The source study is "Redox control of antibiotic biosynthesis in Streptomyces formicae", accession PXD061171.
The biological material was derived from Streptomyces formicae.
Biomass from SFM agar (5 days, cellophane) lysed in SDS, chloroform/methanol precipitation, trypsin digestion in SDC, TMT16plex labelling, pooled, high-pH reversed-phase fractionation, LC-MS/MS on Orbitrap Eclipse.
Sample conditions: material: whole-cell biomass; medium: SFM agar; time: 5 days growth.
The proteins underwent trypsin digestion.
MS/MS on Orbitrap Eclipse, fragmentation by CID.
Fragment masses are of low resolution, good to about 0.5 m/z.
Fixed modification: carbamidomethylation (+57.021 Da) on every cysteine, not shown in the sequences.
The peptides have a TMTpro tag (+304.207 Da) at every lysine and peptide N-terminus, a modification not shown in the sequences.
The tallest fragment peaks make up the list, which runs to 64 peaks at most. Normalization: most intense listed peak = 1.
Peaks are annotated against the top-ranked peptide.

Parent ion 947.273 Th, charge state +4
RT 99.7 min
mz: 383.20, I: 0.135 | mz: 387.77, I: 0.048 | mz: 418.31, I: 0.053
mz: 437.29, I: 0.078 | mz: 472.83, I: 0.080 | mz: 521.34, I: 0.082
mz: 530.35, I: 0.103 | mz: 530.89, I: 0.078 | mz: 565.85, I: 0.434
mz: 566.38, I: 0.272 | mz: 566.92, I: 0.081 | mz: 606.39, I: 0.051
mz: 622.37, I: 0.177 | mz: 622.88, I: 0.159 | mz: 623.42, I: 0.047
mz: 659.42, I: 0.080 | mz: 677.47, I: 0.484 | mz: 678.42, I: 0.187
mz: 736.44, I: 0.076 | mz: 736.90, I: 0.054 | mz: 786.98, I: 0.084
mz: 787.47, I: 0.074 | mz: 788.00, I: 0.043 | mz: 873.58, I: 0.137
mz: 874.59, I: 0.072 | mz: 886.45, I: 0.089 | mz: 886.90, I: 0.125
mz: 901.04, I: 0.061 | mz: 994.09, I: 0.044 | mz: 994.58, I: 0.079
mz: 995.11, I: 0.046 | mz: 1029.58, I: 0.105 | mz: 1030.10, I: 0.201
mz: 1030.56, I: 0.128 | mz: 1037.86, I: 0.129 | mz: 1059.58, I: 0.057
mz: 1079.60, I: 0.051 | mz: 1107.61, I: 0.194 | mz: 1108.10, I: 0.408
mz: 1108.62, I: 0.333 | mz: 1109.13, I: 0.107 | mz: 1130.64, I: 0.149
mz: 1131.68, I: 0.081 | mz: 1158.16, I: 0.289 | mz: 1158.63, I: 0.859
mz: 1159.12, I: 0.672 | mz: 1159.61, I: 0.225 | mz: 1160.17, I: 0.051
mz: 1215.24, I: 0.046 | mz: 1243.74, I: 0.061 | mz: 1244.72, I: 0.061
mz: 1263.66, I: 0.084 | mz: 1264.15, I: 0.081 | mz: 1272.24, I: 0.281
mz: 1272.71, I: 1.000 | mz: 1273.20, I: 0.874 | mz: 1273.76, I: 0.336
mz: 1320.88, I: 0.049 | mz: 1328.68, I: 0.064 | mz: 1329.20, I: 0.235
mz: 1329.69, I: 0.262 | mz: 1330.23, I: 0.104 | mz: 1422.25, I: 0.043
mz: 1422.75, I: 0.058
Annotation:
b4 677.47
b9^2 565.85
y22^2 1108.10
y23^2 1158.16
y25^2 1272.24
y26^2 1329.20
b4 isotope 678.42
b10^2 622.37
b9 1130.64
b6 873.58
y20^2 1029.58
y4 530.35
y26^3 886.45
b13^2 786.98
b9 isotope 1131.68
b4-H2O 659.42
b6 isotope 874.59
y17^2 901.04
b10 1243.74
b8 1059.58
b1 418.31
b3 606.39
Potential peptides:
* ITSAPVADALDLTGVASVVDIGGGQGHLVHTLLER, 90%
Modified residues: only the fixed ones
Backbone bonds with an ion: 12 of 34
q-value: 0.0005
Source protein: O-methyltransferase (KY5_6672c, A0A291QIR9)
Residues: 163-197
Protein's organism: Streptomyces formicae
Neutral mass: 3785.063 Da